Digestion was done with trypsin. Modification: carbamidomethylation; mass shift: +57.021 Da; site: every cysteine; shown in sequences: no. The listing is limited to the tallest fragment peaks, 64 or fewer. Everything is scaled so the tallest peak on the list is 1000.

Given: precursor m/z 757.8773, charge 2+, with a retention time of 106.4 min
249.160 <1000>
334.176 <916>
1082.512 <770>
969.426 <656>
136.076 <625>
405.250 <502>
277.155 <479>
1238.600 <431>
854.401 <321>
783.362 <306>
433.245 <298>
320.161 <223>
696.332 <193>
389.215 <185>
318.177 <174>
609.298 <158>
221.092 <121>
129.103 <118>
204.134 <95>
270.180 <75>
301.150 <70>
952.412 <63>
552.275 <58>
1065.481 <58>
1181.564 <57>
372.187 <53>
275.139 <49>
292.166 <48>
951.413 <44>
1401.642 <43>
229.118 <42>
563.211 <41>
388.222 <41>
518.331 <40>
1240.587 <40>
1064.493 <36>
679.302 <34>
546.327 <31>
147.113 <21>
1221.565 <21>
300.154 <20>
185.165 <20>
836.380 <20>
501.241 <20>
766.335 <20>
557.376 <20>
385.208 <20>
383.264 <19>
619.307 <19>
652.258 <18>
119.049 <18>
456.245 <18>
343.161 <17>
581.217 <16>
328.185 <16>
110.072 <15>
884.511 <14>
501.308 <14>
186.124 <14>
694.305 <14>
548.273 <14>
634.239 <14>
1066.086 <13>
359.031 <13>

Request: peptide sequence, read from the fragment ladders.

Precursor neutral mass is 1513.740 Da (m/z 757.8773, charge state 2+).

y ions, from the C-terminus, starting at water plus a proton (19.018):
y1 147.113: +128.095 = K
y2 204.134: +57.021 = G
y3 318.177: +114.043 = N
y4 389.215: +71.038 = A
y5 552.275: +163.060 = Y
y6 609.298: +57.023 = G
y7 696.332: +87.034 = S
y8 783.362: +87.030 = S
y9 854.401: +71.039 = A
y10 969.426: +115.025 = D
y11 1082.512: +113.086 = L/I
y(n) 1238.600: +156.088 = a gap that fits R, or G + V (order open)
Gap between the last y ion and the whole peptide (MH+): 276.15 = a gap that fits L/I + Y (order open)

Beginning at a proton (1.007), read the b ions from the N-terminus:
b2 277.155: +276.148 = a gap that fits L/I + Y (order open)
b3 334.176: +57.021 = G
b4 433.245: +99.069 = V
b5 546.327: +113.082 = L/I

So far the sequence reads (276.148 Da)GVLDASSGYANGK, with masses in place of the unread parts. I and L are not distinguished.

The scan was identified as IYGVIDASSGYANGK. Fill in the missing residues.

276.148: IY, 276.147 by calculation
Total: 1513.741 Da calculated, 1513.740 Da from the precursor.

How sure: very strong
Peak assignments:
y1-H2O: 129.103
imm Y: 136.076
y1: 147.113
y2-H2O: 186.124
y2: 204.134
internal YG: 221.092
internal ID: 229.118
a2: 249.160
internal GVI: 270.180
b2: 277.155
internal IDA: 300.154
y3-NH3: 301.150
y3: 318.177
internal YGV: 320.161
internal VID: 328.185
b3: 334.176
y4-NH3: 372.187
internal GVID: 385.208
y4: 389.215
a4: 405.250
b4: 433.245
a5: 518.331
b5: 546.327
y5: 552.275
y6: 609.298
y7-NH3: 679.302
y7: 696.332
y8-NH3: 766.335
y8: 783.362
y9: 854.401
y10-H2O: 951.413
y10: 969.426
y11-H2O: 1064.493
y11-NH3: 1065.481
y11: 1082.512
y13-NH3: 1221.565
y13: 1238.600